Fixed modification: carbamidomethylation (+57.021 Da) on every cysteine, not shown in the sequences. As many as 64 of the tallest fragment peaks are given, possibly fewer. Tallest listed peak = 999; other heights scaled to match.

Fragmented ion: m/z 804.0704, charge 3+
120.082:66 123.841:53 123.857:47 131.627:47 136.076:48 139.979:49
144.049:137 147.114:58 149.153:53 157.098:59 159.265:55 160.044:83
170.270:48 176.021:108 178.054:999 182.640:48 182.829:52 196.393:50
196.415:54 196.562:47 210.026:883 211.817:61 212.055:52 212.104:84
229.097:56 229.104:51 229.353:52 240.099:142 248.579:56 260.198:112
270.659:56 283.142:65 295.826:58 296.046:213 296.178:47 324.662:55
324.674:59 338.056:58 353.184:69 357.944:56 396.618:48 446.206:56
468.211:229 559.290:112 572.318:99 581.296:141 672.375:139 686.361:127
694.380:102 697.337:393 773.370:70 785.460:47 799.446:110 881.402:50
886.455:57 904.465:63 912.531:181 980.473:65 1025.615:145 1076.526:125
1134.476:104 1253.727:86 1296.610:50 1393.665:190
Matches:
#1 TMPNAYLLIPGYGSQGATAEDIK | 90%
Mods: none
Calculated mass: 2409.1886 Da
Error: +0.3 ppm
Explained intensity: 16%
Bonds covered: 6 of 22
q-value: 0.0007
Organism: Kuenenia stuttgartiensis
Neutral mass: 2409.189 Da
Order not fixed by the main ion series: T1-L8, G11-Y12, G13-D21
Matched peaks:
- 697.34: y14 2+
- 1393.67: y14
- 1076.53: y11
- 260.20: y2
- 773.37: b7-H2O
- 904.47: b8
- 147.11: y1
- 886.46: b8-H2O
- 1296.61: y13
- 136.08: imm Y

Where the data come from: Material from Candidatus Kuenenia stuttgartensis was analysed. Experimental condition: run type: fraction series; strain: CSTR1; material: cell extract; extract: size exclusion fraction F18 (0.5 mL); fraction: F18. The proteins underwent trypsin digestion. Fragmentation by HCD; spectra measured on Orbitrap Fusion.